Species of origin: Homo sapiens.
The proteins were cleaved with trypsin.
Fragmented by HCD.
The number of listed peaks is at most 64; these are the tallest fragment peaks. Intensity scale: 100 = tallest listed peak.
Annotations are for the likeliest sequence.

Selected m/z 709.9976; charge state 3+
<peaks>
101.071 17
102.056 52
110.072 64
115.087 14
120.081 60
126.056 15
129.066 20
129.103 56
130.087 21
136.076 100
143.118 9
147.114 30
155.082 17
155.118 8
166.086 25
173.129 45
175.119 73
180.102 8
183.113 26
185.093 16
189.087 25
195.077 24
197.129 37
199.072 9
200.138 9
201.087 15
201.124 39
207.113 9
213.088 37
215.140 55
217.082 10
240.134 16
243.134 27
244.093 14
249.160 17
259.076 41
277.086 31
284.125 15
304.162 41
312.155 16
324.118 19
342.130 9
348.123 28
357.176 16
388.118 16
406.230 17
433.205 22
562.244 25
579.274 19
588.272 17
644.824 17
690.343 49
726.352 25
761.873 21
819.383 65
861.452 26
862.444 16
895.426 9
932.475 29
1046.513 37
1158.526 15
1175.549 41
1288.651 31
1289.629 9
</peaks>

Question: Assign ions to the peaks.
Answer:
175.119 y1
304.162 y2
433.205 y3
562.244 y4
690.343 y5
819.383 y6
932.475 y7
1046.513 y8
1175.549 y9
1288.651 y10
644.824 y10++
726.352 y11++
761.873 y12++
201.124 b2
1158.526 y9-NH3
579.274 y9-H2O++
183.113 b2-H2O
312.155 b3-H2O
173.129 a2
189.087 internal SE-CO
199.072 internal SE-H2O
201.087 internal EA
215.140 internal LE-CO
217.082 internal SE
243.134 internal LE
244.093 internal EN
259.076 internal EM[Oxidation]-H2O
277.086 internal EM[Oxidation]
348.123 internal M[Oxidation]EA
357.176 internal LEN
102.056 imm. E
136.076 imm. Y

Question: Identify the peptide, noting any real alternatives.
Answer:
#1 LSEM[Oxidation]EAYLENIEKEEER, probability 0.99

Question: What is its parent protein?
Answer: U3 small nucleolar ribonucleoprotein protein MPP10 (MPHOSPH10, O00566), residues 207 to 223.